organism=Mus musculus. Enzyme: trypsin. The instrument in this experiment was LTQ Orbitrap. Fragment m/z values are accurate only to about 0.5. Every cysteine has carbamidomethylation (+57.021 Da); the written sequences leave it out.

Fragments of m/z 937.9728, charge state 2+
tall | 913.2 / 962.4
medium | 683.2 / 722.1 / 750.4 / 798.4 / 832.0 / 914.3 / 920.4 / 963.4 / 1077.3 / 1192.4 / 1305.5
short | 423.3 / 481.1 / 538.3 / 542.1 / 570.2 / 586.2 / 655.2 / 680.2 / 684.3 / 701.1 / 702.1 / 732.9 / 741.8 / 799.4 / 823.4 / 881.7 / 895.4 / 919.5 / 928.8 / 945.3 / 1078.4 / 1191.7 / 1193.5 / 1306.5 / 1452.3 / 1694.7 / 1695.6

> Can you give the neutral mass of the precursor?
1873.931 Da, from (m/z − 1.00728) × 2.

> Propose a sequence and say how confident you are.
IVYGHLDDPANQEIER(+6.02) (prob. 99%)

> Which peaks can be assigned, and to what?
680.2 [y_5], 962.4 [y_8 +PAN], 1077.3 [y_9 +D], 1192.4 [y_10 +D], 1305.5 [y_11 +L], 722.1 [y_12++ +H], 750.4 [y_13++ +G], 832.0 [y_14++ +Y], 570.2 [b_5], 683.2 [b_6 +L], 798.4 [b_7 +D], 913.2 [b_8 +D], 1694.7 [b_15], 945.3 [y_8-NH3], 895.4 [b_8-H2O], 542.1 [a_5], 655.2 [a_6], 928.8 [precursor-H2O++], 684.3 [b_6 M+1], 799.4 [b_7 M+1], 914.3 [b_8 M+1], 963.4 [y_8 M+1], 1078.4 [y_9 M+1], 1193.5 [y_10 M+1], 1695.6 [b_15 M+1]

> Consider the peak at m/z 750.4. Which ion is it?
At m/z 750.4 the ion is y_13++, which denotes the last 13 residues (GHLDDPANQEIER), charge 2+.

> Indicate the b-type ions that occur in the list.
b5, b6, b7, b8 and b15.

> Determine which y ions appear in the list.
y5, y8, y9, y10, y11, y12, y13 and y14.